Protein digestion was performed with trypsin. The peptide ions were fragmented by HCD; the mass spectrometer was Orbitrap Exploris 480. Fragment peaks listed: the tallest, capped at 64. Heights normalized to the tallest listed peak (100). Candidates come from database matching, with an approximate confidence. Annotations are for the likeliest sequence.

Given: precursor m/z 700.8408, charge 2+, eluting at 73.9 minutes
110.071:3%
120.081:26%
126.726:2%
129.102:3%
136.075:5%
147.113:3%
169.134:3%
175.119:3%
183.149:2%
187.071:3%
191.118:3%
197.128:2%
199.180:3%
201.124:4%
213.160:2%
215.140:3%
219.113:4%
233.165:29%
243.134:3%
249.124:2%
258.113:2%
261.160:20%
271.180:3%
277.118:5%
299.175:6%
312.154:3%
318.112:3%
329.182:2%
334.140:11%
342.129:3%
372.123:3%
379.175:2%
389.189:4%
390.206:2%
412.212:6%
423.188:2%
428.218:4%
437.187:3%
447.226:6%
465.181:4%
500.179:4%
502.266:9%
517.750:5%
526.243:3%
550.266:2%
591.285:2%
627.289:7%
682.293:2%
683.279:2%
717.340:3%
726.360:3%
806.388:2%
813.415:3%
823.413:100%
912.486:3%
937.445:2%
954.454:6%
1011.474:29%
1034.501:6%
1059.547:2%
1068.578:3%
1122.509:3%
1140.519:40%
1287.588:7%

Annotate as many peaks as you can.
175.12 = y1 +R, 379.18 = y3 +TC, 526.24 = y4 +F, 627.29 = y5 +T, 726.36 = y6 +V, 823.41 = y7 +P, 412.21 = y7 2+, 954.45 = y8 +M, 1011.47 = y9 +G, 1140.52 = y10 +E, 1287.59 = y11 +F, 261.16 = b2 +IF, 390.21 = b3 +E, 447.23 = b4 +G, 806.39 = y7-NH3, 1122.51 = y10-H2O, 233.17 = a2, 169.13 = PV-CO internal, 187.07 = EG internal, 197.13 = PV internal, 201.12 = VT internal, 249.12 = TF internal, 277.12 = FE internal, 318.11 = EGM internal, 334.14 = FEG internal, 465.18 = FEGM internal, 120.08 = F immonium

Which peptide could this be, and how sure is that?
IFEGMPVTFTCR
Confidence in the match: 99%

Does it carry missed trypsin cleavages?
No site was missed.

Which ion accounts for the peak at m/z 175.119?
m/z: 175.119 | Ion: y1 | Description: the last residue (R), charge 1+